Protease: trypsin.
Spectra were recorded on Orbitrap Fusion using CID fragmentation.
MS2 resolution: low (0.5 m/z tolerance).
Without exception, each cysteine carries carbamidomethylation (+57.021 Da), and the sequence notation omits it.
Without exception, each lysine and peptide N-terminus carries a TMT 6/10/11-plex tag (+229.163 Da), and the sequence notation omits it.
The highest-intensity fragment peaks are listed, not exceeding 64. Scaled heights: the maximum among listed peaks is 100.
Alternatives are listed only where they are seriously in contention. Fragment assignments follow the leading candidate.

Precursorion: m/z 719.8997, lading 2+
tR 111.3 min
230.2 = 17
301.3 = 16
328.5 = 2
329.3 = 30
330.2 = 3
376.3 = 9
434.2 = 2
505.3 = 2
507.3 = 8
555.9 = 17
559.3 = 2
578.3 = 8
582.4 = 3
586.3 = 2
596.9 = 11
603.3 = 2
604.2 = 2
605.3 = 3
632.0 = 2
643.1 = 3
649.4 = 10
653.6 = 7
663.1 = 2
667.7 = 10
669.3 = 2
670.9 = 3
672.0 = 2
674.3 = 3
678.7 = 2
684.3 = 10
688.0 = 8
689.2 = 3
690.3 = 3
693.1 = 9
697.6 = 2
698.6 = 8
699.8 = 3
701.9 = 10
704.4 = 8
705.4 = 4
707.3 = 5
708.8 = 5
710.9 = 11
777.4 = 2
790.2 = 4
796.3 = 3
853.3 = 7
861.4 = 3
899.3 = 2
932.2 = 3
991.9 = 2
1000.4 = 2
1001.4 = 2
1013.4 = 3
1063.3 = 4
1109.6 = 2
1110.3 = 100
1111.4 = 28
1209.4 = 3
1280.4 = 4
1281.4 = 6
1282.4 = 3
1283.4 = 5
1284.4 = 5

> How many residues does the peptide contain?
A total of 9 residues.

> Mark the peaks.
y1 (376.3), y2 (507.3), y3 (578.3), y4 (649.4), y7 (1013.4), y8++ (555.9), b1 (329.3), b3 (586.3), b6 (861.4), a1 (301.3), prec-H2O++ (710.9)

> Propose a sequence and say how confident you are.
VPCGFAAMK (prob. 0.99)

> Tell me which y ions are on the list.
y1, y2, y3, y4, y7 and y8.

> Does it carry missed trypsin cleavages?
No, none.